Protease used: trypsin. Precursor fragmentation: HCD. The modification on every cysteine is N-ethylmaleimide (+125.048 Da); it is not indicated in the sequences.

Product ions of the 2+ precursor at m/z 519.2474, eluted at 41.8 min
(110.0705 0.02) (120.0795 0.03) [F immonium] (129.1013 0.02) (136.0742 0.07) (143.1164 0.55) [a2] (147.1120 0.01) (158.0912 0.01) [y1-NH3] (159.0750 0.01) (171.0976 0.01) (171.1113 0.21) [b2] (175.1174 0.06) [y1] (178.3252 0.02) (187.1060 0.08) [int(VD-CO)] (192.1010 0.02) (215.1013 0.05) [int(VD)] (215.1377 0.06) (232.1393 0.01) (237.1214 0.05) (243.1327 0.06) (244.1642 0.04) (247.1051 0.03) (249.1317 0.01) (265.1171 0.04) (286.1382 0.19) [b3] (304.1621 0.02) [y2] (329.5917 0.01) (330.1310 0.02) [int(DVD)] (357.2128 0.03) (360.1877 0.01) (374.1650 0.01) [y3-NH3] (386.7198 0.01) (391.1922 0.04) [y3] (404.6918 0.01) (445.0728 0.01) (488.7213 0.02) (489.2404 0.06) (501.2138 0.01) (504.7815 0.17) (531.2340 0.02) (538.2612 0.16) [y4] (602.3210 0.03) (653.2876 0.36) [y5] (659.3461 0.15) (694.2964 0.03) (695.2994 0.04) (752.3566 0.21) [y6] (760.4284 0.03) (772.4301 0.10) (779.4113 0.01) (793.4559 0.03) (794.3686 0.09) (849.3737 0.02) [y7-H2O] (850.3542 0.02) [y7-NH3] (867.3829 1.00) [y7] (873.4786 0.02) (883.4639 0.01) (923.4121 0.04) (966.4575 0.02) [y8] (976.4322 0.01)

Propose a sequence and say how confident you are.
AVDVDFSER
Confidence: 0.99

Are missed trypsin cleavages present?
No, none.